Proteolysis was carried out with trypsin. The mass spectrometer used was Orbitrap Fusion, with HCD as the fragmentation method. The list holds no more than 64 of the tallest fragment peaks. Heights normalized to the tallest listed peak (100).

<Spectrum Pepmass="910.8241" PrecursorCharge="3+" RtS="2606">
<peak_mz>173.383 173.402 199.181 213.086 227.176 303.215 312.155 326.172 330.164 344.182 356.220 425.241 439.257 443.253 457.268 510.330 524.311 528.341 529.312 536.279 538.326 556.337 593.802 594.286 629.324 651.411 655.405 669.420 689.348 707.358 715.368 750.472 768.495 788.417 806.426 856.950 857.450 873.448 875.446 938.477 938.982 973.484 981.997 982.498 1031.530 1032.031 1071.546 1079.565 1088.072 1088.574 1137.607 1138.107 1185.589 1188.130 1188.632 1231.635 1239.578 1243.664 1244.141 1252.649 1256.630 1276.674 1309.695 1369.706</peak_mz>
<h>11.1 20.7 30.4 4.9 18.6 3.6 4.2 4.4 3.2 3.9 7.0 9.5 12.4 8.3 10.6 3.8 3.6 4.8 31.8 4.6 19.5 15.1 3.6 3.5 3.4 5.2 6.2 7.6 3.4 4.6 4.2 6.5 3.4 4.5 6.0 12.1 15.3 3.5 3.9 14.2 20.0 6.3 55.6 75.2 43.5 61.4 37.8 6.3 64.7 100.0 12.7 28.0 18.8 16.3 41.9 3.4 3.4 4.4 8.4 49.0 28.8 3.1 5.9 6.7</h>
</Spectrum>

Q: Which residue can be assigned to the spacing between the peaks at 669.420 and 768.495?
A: Taking the difference yields 99.075, in agreement with valine (V), residue mass 99.068.

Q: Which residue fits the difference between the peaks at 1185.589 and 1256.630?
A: gap=71.041; residue=alanine (A); residue mass=71.037

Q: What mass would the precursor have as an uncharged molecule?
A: From (m/z − 1.00728) × 3 we get 2729.450 Da.

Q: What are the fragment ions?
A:
  303.22 y2 +KR
  529.31 y4 +PE
  873.45 y8
  1071.55 y10 +PT
  536.28 y10(2+)
  1185.59 y11 +N
  1256.63 y12 +A
  1369.71 y13 +I
  806.43 y15(2+) +EL
  856.95 y16(2+) +T
  938.48 y17(2+) +Y
  982.00 y18(2+) +S
  1031.53 y19(2+) +V
  1088.07 y20(2+) +L
  1137.61 y21(2+) +V
  1188.13 y22(2+) +T
  1252.65 y23(2+) +E
  227.18 b2 +II
  356.22 b3 +E
  457.27 b4 +T
  556.34 b5 +V
  669.42 b6 +L
  768.50 b7 +V
  973.48 y18-NH3(2+)
  1079.57 y20-NH3(2+)
  1244.14 y23-NH3(2+)
  439.26 b4-H2O
  538.33 b5-H2O
  651.41 b6-H2O
  750.47 b7-H2O
  199.18 a2
  528.34 a5
  213.09 internal-DP
  326.17 internal-IET-H2O
  344.18 internal-IET
  443.25 internal-IETV
  857.45 y16(2+)+i
  938.98 y17(2+)+i
  982.50 y18(2+)+i
  1032.03 y19(2+)+i
  1088.57 y20(2+)+i
  1138.11 y21(2+)+i
  1188.63 y22(2+)+i

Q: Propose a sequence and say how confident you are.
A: IIETVLVSYTELIANPTSAADPEKR
How sure: almost certain
Other possibilities: none

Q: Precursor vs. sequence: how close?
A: The mass error is +0.6 ppm, as the calculated m/z is 910.8235.